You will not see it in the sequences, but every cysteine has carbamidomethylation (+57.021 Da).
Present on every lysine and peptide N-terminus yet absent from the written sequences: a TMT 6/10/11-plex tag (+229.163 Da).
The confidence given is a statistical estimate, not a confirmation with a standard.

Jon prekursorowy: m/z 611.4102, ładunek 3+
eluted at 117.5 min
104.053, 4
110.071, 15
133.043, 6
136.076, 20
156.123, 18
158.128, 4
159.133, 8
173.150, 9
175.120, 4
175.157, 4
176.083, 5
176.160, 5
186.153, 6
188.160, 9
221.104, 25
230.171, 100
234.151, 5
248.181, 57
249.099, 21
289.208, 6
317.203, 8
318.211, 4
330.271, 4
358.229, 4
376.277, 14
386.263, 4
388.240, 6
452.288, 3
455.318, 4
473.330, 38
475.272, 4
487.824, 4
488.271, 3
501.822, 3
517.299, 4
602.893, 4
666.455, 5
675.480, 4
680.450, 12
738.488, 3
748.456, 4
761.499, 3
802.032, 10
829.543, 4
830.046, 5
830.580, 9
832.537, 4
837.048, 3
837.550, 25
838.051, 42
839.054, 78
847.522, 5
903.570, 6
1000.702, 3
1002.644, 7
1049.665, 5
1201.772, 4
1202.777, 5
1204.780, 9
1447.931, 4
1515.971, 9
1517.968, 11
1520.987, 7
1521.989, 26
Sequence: SASKAVKPK 99%
PTMs: only the fixed ones | Formula: C72[13C]16H154N16[15N]4O20 | Matched intensity: 29% | Cleavages seen: 8 of 8 | Order taken from the database: none
Peak annotations:
376.28,y(1)
473.33,y(2)
1000.70,y(5)
317.20,b(1)
388.24,b(2)
475.27,b(3)
832.54,b(4)
903.57,b(5)
452.29,b(5)++
1002.64,b(6)
501.82,b(6)++
680.45,b(7)++
455.32,y(2)-H2O
289.21,a(1)
230.17,tag ion

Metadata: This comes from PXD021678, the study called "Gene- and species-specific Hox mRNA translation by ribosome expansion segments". In terms of species, the sample is from Mus musculus. Conditions of this sample: strain: C3H/10T1/2; material: cell lysate; extract: 4xS1m aptamer RNA pulldown, RNase A eluate. The protease used was trypsin. Note that the data were acquired on LTQ Orbitrap Elite with HCD fragmentation.